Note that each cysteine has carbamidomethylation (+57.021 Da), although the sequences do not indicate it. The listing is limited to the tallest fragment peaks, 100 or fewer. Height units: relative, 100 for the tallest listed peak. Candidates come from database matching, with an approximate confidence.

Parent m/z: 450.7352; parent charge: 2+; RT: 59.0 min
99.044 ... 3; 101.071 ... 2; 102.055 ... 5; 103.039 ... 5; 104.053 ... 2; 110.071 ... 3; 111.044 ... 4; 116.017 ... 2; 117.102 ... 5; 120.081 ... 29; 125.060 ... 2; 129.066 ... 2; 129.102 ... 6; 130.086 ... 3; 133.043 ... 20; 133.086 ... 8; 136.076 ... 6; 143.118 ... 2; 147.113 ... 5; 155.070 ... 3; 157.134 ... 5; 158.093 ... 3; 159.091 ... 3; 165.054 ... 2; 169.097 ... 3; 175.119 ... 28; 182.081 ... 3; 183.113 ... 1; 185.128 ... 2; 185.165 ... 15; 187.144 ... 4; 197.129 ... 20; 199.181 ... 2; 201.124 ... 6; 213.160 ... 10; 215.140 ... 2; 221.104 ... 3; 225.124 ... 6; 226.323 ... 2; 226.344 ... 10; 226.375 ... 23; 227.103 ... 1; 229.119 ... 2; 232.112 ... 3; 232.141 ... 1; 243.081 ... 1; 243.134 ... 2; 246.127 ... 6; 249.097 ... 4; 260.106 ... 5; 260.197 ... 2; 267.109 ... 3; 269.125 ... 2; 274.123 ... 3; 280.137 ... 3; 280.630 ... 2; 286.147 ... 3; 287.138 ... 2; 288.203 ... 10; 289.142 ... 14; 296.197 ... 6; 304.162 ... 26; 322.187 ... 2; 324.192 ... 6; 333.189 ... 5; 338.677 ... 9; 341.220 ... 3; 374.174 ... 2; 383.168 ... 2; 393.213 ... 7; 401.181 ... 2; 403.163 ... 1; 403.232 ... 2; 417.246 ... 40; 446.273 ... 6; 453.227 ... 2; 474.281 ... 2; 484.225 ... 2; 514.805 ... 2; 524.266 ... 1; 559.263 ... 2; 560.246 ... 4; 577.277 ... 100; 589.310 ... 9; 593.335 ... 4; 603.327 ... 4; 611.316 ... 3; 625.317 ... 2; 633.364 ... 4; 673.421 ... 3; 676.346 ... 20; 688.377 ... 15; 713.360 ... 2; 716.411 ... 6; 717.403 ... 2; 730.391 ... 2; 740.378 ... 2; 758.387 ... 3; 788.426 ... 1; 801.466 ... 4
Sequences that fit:
- (-17.03)-QLVCLER (98%)
Monoisotopic mass: 899.4535 Da
Error: +2.6 ppm
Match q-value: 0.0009
Protein: Protein phosphatase 1 regulatory subunit 3D (PPP1R3D, O95685)
Taxon: Homo sapiens
Measured neutral mass: 899.456 Da
Stretches of unproven order: Q1-L2
Labelled peaks: immonium Q = 101.07 | immonium E = 102.06 | immonium C(cam) = 133.04 | y1-NH3+ = 158.09 | y1+ = 175.12 | int LV-CO = 185.17 | a2+ = 197.13 | int LV = 213.16 | int LE-CO = 215.14 | b2+ = 225.12 | int VC-CO = 232.11 | int LE = 243.13 | int CL-CO = 246.13 | int VC = 260.11 | int CL = 274.12 | y4-H2O++ = 280.14 | y4-NH3++ = 280.63 | y2-NH3+ = 287.14 | y4++ = 289.14 | a3+ = 296.20 | y2+ = 304.16 | b3+ = 324.19 | y5++ = 338.68 | int CLE = 403.16 | y3+ = 417.25 | b4+ = 484.23 | y4-H2O+ = 559.26 | y4-NH3+ = 560.25 | y4+ = 577.28 | y5+ = 676.35

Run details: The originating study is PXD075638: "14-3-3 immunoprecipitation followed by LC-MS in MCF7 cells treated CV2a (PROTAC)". The sample material stems from Homo sapiens. Conditions of this sample: strain: MCF7; material: cells; extract: pan-14-3-3 immunoprecipitation. Cleaved with trypsin. Spectra were acquired by HCD fragmentation; the instrument was Orbitrap Exploris 480.